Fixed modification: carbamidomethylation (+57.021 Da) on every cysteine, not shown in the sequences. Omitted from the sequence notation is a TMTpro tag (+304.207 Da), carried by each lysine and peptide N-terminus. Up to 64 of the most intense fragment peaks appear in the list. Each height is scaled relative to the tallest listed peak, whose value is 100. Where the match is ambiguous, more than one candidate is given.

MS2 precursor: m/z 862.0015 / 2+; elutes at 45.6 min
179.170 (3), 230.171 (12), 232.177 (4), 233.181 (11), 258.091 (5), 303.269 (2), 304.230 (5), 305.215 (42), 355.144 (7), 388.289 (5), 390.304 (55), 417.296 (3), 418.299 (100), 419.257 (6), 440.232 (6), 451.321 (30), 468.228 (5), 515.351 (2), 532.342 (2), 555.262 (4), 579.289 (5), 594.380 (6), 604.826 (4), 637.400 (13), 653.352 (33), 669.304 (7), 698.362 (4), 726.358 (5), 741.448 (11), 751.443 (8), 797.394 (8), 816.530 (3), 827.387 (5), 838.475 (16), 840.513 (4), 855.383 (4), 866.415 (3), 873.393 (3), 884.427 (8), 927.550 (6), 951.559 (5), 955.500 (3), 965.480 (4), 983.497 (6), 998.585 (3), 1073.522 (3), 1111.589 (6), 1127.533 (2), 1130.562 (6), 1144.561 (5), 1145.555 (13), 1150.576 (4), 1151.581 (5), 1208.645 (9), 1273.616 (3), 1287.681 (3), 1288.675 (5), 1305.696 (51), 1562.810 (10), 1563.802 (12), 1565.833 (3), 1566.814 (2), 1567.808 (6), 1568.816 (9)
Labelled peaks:
m/z 451.321: y1
m/z 637.400: y2
m/z 751.443: y3
m/z 838.475: y4
m/z 951.559: y5
m/z 1111.589: y6
m/z 1208.645: y7
m/z 604.826: y7 2+
m/z 1305.696: y8
m/z 653.352: y8 2+
m/z 418.299: b1
m/z 515.351: b2
m/z 1287.681: y8-H2O
m/z 1288.675: y8-NH3
m/z 390.304: a1
m/z 258.091: internal PC
m/z 355.144: internal PPC
m/z 468.228: internal PPCI
m/z 555.262: internal PPCIS
m/z 669.304: internal PPCISN
m/z 305.215: cleaved tag
Peptide: IPPCISNWK (99%)
Chemical formula: C67[13C]14H129N15[15N]4O19S
Error: +5.8 ppm
Protein: SNW domain-containing protein 1 (SNW1, Q13573)
Position in protein: 247-255
Species: Homo sapiens
Measured neutral mass: 1721.988 Da
Order taken from the database: none

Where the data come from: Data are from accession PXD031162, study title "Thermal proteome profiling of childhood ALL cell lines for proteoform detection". Species of origin: Homo sapiens. Recorded for this sample: material: cells; health: childhood B cell precursor acute lymphoblastic leukemia; extract: soluble protein after heat treatment; fraction: 56. Protein digestion was performed with trypsin. Instrument: Q Exactive HF, HCD.